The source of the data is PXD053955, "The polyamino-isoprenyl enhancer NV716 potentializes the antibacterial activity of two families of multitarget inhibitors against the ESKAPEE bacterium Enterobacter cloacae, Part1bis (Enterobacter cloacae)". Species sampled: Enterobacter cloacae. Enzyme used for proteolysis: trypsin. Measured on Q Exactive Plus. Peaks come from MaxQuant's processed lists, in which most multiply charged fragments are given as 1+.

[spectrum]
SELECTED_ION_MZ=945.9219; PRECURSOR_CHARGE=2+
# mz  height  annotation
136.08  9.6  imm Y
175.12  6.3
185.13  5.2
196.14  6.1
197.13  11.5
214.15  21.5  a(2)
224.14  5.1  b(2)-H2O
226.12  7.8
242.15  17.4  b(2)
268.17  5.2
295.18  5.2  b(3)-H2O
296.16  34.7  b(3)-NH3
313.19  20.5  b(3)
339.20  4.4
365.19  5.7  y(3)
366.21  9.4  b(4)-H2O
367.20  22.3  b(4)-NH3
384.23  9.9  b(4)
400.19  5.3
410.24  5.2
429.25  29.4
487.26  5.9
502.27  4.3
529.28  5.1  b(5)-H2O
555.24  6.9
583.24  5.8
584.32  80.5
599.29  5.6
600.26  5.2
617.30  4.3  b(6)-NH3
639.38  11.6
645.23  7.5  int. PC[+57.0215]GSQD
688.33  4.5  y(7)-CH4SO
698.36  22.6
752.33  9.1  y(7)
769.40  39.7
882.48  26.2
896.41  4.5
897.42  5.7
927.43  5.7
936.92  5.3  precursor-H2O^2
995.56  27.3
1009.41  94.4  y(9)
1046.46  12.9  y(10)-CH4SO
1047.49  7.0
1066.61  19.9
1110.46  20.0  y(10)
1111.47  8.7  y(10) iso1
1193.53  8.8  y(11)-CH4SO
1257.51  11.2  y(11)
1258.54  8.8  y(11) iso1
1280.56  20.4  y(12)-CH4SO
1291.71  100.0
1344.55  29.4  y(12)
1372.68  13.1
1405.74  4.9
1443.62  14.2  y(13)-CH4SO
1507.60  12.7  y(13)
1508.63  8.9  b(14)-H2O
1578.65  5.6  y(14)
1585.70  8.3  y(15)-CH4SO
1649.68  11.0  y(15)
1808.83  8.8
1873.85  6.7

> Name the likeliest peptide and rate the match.
QLAAYSFTPC[+57.0215]GSQDM[+15.9949]AK (confidence 99%)

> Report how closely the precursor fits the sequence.
Theoretical m/z = 945.9217, thus error = +0.2 ppm.

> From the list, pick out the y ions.
y3, y7, y9, y10, y11, y12, y13, y14 and y15.

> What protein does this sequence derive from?
Recombination-associated protein RdgC (rdgC, A0ABD0BTH9), residues 30 to 46.